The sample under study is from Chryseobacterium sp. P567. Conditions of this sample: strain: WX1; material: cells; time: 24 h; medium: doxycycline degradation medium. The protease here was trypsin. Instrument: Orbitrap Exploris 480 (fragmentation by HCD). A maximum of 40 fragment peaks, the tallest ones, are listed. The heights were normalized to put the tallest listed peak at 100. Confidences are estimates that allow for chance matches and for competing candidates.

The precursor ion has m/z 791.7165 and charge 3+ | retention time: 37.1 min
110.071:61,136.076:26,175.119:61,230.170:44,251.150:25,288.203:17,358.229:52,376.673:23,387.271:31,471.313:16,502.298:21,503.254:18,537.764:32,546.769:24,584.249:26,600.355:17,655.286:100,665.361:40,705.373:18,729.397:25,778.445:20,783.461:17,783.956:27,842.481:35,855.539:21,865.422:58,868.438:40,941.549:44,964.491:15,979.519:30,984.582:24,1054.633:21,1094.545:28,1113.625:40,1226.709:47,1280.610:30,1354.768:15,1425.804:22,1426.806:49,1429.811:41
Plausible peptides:
- HLSMDAPLVEGEDSNLYDVLR (99%)
Mods: none
Molecular formula: C102H161N27O36S
Theoretical neutral mass: 2372.1318 Da
Precursor error: -1.7 ppm
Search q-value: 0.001
Observed mass: 2372.128 Da
Fragment matches: 110.071: immonium H | 136.076: immonium Y | 175.119: y1 | 251.150: b2 | 288.203: y2 | 376.673: b7^2 | 387.271: y3 | 502.298: y4 | 584.249: b5 | 655.286: b6 | 665.361: y5 | 778.445: y6 | 865.422: b8 | 964.491: b9 | 979.519: y8 | 1094.545: y9 | 1280.610: y11